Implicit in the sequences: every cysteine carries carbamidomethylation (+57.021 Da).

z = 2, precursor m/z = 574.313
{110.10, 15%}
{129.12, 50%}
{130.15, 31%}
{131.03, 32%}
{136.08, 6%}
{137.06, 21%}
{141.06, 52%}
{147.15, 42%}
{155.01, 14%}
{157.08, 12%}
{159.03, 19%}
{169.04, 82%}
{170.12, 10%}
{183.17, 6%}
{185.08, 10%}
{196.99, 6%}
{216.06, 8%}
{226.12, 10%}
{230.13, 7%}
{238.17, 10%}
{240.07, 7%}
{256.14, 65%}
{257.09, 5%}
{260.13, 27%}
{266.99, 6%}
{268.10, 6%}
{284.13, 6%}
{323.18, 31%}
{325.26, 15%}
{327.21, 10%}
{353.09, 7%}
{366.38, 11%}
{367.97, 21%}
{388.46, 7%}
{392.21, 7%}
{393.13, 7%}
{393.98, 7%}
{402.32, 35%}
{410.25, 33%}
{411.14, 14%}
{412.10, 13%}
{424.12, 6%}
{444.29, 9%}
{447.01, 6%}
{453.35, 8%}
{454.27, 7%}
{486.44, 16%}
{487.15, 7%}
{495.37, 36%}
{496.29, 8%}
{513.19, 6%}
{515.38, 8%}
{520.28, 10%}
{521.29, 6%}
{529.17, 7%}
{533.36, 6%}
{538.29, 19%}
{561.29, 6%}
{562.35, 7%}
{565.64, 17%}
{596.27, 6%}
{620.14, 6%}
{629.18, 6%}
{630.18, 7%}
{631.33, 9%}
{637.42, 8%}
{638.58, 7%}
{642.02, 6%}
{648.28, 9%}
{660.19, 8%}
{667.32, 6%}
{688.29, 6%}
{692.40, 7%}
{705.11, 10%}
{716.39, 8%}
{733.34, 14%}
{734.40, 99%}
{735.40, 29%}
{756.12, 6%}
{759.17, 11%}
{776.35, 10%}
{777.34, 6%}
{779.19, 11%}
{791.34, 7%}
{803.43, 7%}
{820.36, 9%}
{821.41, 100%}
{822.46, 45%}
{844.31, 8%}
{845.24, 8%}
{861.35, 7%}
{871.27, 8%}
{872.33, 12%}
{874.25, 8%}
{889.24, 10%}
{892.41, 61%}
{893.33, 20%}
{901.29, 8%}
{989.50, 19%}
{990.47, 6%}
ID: SAPASPVQSPAK[+8.0142]
Confidence: 99%
Next best: -
Modified residues: a heavy SILAC label on K12; Formula: C43[13C]6H82N12[15N]2O17; Intensity explained: 49%; Protein's organism: Homo sapiens
Labelled peaks: 131.03 (a2); 137.06 (y1-H2O); 141.06 (b2-H2O); 155.01 (y1); 159.03 (b2); 226.12 (y2); 238.17 (b3-H2O); 256.14 (b3); 323.18 (y3); 327.21 (b4); 367.97 (y7++); 392.21 (y4-H2O); 410.25 (y4); 495.37 (y10++); 520.28 (y5-H2O); 538.29 (y5); 637.42 (y6); 716.39 (y7-H2O); 734.40 (y7); 735.40 (y7 13C); 803.43 (y8-H2O); 821.41 (y8); 822.46 (y8 13C); 892.41 (y9); 893.33 (y9 13C); 989.50 (y10); 990.47 (y10 13C)

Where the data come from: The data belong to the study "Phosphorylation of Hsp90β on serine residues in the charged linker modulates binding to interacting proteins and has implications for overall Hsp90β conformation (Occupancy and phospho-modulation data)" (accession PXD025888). Organism(s): Homo sapiens. MS instrument: Orbitrap Fusion. MS2 resolution: low (0.5 m/z tolerance).